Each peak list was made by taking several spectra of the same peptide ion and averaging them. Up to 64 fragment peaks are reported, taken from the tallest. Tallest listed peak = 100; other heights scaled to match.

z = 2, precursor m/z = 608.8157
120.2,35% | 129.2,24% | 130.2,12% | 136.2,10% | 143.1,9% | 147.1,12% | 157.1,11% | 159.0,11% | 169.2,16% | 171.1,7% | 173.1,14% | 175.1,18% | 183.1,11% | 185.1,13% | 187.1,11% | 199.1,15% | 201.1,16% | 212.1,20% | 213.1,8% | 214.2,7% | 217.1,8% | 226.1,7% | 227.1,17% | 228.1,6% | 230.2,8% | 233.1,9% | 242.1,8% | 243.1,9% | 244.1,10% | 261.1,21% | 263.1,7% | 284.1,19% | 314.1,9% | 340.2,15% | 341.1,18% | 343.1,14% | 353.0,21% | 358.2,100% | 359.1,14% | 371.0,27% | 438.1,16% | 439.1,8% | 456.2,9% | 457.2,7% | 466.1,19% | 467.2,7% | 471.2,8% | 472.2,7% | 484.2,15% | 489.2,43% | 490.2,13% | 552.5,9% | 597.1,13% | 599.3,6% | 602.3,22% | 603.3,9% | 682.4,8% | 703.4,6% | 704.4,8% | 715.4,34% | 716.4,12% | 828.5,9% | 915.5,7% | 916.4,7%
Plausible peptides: {"EGDSLLIMPNK": 0.99}
PTMs: none | Elemental formula: C52H89N13O18S | Order not fixed by the main ion series: E1-G2
Assignments:
ion	m/z
y1	147.1
a2	159.0
b2	187.1
y2-H2O	243.1
y2-NH3	244.1
y2	261.1
b3-H2O	284.1
y3-H2O	340.2
y3-NH3	341.1
y3	358.2
y3 13C	359.1
b4-H2O	371.0
y4-H2O	471.2
b5-H2O	484.2
y4	489.2
y4 13C	490.2
y5	602.3
y5 13C	603.3
y6	715.4
y6 13C	716.4
y7	828.5
y8	915.5

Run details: The specimen is from Zea mays. The fragments were produced by HCD. The fragment scans are low resolution (about ±0.5 m/z).